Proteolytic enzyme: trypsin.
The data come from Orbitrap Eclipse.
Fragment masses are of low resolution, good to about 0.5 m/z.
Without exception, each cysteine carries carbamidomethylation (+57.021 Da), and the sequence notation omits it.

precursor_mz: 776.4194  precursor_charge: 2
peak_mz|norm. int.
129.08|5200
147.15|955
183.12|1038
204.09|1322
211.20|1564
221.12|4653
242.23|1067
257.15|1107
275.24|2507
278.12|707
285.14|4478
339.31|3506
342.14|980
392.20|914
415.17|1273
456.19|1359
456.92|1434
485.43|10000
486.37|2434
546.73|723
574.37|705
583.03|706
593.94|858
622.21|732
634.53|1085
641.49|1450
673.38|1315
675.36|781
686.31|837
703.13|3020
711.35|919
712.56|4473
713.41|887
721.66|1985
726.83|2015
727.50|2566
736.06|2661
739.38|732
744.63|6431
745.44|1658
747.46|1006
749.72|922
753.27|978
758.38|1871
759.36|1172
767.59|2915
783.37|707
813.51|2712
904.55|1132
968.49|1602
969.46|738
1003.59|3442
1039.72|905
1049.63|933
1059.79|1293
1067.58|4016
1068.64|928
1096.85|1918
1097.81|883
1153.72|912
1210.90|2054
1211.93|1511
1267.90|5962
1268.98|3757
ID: M[Oxidation]HGGGPSVTAGVPLKK, almost certain
PTMs: oxidation on M1
Chemical formula: C67H114N20O20S
Monoisotopic mass: 1550.8239 Da
Intensity explained: 59%
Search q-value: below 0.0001
Peaks accounted for:
y1 +K: 147.15
y2 +K: 275.24
y4 +PL: 485.43
y6 +GV: 641.49
y7 +A: 712.56
y8 +T: 813.51
y9^2+ +V: 456.92
y11 +PS: 1096.85
y12 +G: 1153.72
y13 +G: 1210.90
y14 +G: 1267.90
y14^2+: 634.53
y15^2+ +H: 703.13
b2 +M[Oxidation]H: 285.14
b3 +G: 342.14
b5 +GG: 456.19
b8 +PSV: 739.38
b11 +TAG: 968.49
b12 +V: 1067.58
b13^2+ +P: 583.03
y1-18: 129.08
b7-18: 622.21
b12-18: 1049.63
a2: 257.15
a8: 711.35
parent-18^2+: 767.59
y4 isotope: 486.37
y7 isotope: 713.41
b11 isotope: 969.46
b12 isotope: 1068.64
y11 isotope: 1097.81
y13 isotope: 1211.93
y14 isotope: 1268.98